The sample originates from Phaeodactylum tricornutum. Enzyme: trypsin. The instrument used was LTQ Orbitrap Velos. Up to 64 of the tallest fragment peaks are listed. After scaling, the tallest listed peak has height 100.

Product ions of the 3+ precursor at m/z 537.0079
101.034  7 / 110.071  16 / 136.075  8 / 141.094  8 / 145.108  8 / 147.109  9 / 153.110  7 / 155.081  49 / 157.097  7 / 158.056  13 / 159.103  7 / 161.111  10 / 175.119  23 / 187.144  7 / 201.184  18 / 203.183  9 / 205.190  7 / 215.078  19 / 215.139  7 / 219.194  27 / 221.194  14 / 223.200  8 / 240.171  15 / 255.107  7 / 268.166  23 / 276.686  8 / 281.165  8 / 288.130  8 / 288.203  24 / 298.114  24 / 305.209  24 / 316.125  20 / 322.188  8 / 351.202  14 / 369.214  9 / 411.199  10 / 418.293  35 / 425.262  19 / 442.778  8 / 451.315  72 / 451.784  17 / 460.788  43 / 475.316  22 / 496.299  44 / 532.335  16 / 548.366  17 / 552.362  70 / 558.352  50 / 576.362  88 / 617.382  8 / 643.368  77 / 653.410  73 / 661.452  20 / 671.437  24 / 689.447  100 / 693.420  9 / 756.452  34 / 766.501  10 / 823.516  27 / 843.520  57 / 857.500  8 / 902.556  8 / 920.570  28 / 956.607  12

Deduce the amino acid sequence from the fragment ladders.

At charge 3+, a precursor m/z of 537.0079 gives a neutral mass of 1608.002 Da.

y series, reading in from the C-terminus, initial value water plus a proton (19.018):
y1 451.315: +432.297 = K(+304.21)
y2 552.362: +101.047 = T
y3 653.410: +101.048 = T
y4 766.501: +113.091 = L/I
y5 823.516: +57.015 = G
y6 920.570: +97.054 = P
From the final y ion to the full peptide (MH+): 688.44 = a stretch of undetermined residues

b ions: N-terminus first, starting mass one proton (1.007):
b1 418.293: +417.286 = L/I with the terminal +304.21
b2 475.316: +57.023 = G
b3 576.362: +101.046 = T
b4 689.447: +113.085 = L/I
b6 843.520: +154.073 = tentatively G + P, order unknown
b7 956.607: +113.087 = L/I
Last b ion to whole peptide (MH+, less water): 634.39 = a stretch of undetermined residues

The sequence assigned to this spectrum is (+304.21)-LGTLPGLTTK(+304.21), and its computed mass is 1608.007 Da. Telling L from I takes more than these masses.

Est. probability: 99%
Annotation:
* 155.081 = int(PG)
* 187.144 = int(TL-CO)
* 215.139 = int(TL)
* 268.166 = int(LPG)
* 276.686 = y2(2+)
* 305.209 = cleaved tag
* 369.214 = int(GTLP)
* 418.293 = b1
* 451.315 = y1
* 451.784 = y6-H2O(2+)
* 460.788 = y6(2+)
* 475.316 = b2
* 548.366 = a3
* 552.362 = y2
* 558.352 = b3-H2O
* 576.362 = b3
* 653.410 = y3
* 661.452 = a4
* 671.437 = b4-H2O
* 689.447 = b4
* 766.501 = y4
* 823.516 = y5
* 843.520 = b6
* 902.556 = y6-H2O
* 920.570 = y6
* 956.607 = b7